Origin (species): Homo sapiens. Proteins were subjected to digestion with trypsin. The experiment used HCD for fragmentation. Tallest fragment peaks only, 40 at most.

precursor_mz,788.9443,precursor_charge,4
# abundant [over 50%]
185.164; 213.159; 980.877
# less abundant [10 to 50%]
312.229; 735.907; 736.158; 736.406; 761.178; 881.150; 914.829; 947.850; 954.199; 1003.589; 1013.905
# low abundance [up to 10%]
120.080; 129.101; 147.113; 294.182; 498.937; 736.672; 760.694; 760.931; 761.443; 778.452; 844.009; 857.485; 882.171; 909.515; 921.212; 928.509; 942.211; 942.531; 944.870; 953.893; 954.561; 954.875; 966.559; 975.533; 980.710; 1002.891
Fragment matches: 147.113 (y1 +K); 294.182 (y2 +F); 881.150 (y23^3); 914.829 (y24^3 +T); 947.850 (y25^3 +V); 980.877 (y26^3 +V); 735.907 (y26^4); 1013.905 (y27^3 +V); 213.159 (b2 +IV); 312.229 (b3 +V); 1002.891 (b27^3); 129.101 (y1-H2O); 928.509 (y16-NH3^2); 185.164 (a2); 120.080 (Imm-F); 736.158 (y26^4 isotope); 736.406 (y26^4 2nd isotope)
Call: IVVVTAGVRQQEGESRLNLVQRNVNVFK
ID confidence: very likely
Could also be: none in contention
Mods: none
Calculated monoisotopic mass: 3151.7578 Da
Mass error: -3.1 ppm
Protein: L-lactate dehydrogenase B chain (LDHB, P07195)
Location: 92-119
Species: Homo sapiens
Measured neutral mass: 3151.748 Da
Residues whose order the peaks leave open: A6-V26